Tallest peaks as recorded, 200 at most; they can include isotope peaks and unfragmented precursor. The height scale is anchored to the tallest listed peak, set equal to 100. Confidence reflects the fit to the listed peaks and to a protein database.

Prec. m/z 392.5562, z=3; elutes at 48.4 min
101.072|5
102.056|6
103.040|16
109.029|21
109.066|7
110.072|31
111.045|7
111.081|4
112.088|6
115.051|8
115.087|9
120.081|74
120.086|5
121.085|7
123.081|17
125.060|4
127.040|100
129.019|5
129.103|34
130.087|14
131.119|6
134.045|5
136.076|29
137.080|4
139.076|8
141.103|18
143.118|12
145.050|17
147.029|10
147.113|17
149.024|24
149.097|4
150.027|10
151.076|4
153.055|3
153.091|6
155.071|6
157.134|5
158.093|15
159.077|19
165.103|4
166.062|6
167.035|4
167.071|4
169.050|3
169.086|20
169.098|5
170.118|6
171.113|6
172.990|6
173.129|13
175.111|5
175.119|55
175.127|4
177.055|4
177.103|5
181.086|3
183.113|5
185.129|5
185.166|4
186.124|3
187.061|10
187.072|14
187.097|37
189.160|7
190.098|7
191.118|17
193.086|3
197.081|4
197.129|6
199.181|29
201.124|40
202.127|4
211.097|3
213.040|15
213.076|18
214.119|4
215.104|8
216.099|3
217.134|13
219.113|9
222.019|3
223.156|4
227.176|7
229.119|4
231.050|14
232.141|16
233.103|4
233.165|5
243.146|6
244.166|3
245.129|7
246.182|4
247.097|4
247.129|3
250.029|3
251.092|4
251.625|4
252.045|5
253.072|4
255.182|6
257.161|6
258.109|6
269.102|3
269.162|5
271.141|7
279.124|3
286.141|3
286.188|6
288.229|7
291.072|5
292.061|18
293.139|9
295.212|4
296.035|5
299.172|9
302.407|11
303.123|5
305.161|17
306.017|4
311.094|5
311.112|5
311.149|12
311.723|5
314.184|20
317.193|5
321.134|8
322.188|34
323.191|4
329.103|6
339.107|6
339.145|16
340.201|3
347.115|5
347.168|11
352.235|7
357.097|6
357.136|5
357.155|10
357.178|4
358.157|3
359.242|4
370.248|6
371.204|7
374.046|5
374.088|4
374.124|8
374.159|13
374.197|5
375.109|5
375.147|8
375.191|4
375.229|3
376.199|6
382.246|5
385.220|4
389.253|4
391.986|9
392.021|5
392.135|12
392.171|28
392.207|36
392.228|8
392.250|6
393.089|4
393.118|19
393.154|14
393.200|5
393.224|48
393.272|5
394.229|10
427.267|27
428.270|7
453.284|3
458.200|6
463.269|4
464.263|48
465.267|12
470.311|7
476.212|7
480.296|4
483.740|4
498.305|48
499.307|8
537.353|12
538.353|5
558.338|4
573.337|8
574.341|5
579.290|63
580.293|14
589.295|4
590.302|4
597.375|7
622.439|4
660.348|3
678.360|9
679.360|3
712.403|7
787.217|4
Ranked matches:
  K[GG]ALAVDAAFR | almost certain
Modified residues: a diglycine remnant of ubiquitin on K1
Formula: C52H86N16O15
Monoisotopic mass: 1174.6459 Da
Backbone bonds with an ion: 7 of 9
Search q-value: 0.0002
Source protein: SAC3 domain-containing protein 1 (SAC3D1, A6NKF1)
Neutral mass: 1174.647 Da
Residues the ladder does not order: K1-A2
Matched peaks: 112.088 imm(R-NH3), 120.081 imm(F), 121.085 imm(F) 13C, 158.093 y1-NH3, 175.119 y1, 258.109 int DAA, 286.141 int AVD, 286.188 a2, 305.161 y2-NH3, 314.184 b2, 322.188 y2, 323.191 y2 13C, 357.178 int AVDA, 376.199 y3-NH3, 427.267 b3, 428.270 b3 13C, 464.263 y4, 465.267 y4 13C, 470.311 a4, 480.296 b4-H2O, 498.305 b4, 499.307 b4 13C, 579.290 y5, 580.293 y5 13C, 597.375 b5, 660.348 y6-H2O, 678.360 y6, 679.360 y6 13C, 712.403 b6

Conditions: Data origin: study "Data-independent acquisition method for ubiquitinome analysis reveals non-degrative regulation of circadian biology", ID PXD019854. Species sampled: Homo sapiens. The peptides come from proteins digested with trypsin. Which instrument and fragmentation? Q Exactive and HCD.